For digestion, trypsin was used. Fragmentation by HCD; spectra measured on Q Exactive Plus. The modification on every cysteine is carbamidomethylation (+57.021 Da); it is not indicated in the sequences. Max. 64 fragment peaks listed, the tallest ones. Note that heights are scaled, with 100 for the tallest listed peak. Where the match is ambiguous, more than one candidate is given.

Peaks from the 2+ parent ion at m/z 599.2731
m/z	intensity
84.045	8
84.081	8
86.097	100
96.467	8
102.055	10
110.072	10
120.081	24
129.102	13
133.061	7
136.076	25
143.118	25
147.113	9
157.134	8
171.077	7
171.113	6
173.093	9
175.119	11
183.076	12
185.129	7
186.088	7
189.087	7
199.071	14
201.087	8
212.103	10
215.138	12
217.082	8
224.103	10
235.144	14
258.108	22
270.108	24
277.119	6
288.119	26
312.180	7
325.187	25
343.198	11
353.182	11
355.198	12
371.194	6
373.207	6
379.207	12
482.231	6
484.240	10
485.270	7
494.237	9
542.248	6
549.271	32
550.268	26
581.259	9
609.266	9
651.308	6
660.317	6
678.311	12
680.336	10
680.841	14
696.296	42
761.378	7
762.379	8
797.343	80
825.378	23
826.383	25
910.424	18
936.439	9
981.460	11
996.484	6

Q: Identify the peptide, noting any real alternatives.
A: ESALTSDDFGR (secure)

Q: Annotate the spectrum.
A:
  86.097 L/I immonium
  797.343 y7
  696.296 y6
  288.119 b3
  270.108 b3-H2O
  120.081 F immonium
  910.424 y8
  199.071 b2-H2O
  215.138 int. LT
  379.207 y3
  175.119 y1
  981.460 y9
  484.240 b5-H2O
  102.055 a1
  609.266 y5
  494.237 y4
  84.045 E-H2O immonium
  157.134 int. AL-CO
  217.082 b2
  189.087 a2
  185.129 int. AL
  373.207 int. SALT
  482.231 y9-H2O++

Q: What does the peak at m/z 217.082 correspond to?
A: The identity of the m/z 217.082 peak is b2: the first 2 residues (ES), charge 1+.

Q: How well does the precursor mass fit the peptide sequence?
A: The calculated value is m/z 599.2727, and the resulting error is +0.6 ppm.

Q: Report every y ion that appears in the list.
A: y1, y3, y4, y5, y6, y7, y8 and y9.